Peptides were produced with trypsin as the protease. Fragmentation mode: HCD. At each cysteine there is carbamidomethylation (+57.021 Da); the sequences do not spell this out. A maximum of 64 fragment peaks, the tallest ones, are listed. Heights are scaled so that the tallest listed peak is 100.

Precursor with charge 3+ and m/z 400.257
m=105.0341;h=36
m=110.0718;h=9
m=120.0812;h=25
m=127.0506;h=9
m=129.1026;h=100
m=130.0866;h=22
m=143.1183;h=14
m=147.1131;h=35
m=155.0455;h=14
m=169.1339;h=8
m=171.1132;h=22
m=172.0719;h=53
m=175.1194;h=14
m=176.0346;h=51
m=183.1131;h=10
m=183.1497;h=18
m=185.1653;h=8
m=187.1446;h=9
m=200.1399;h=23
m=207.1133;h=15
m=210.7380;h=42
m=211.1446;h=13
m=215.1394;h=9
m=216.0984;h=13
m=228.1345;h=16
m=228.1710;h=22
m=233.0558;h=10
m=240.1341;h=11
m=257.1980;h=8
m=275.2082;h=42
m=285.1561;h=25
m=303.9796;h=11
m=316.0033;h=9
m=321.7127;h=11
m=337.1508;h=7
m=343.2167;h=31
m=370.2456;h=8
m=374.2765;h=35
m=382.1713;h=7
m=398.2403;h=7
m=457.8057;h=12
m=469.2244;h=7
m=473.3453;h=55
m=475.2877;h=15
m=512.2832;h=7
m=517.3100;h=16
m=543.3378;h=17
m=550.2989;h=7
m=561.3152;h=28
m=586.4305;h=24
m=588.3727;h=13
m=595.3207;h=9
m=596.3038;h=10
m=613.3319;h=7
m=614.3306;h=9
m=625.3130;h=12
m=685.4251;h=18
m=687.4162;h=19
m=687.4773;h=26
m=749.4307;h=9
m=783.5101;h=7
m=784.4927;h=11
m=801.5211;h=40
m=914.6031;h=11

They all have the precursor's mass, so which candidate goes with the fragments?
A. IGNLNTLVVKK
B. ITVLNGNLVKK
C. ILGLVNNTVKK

The answer is A. Matching the b and y ions to the spectrum gives 15 for A, 5 for B and 4 for C.

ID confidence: 99%
Fragment matches:
- y1, 147.1131
- y2, 275.2082
- y3, 374.2765
- y4, 473.3453
- y5, 586.4305
- y6, 687.4773
- y7, 801.5211
- y8, 914.6031
- y8++, 457.8057
- y10++, 543.3378
- b2, 171.1132
- b3, 285.1561
- b4, 398.2403
- b5, 512.2832
- b6, 613.3319
- y1-H2O, 129.1026
- y1-NH3, 130.0866
- y2-H2O, 257.1980
- y7-H2O, 783.5101
- y7-NH3, 784.4927
- b6-H2O, 595.3207
- b6-NH3, 596.3038
- a2, 143.1183
- a4, 370.2456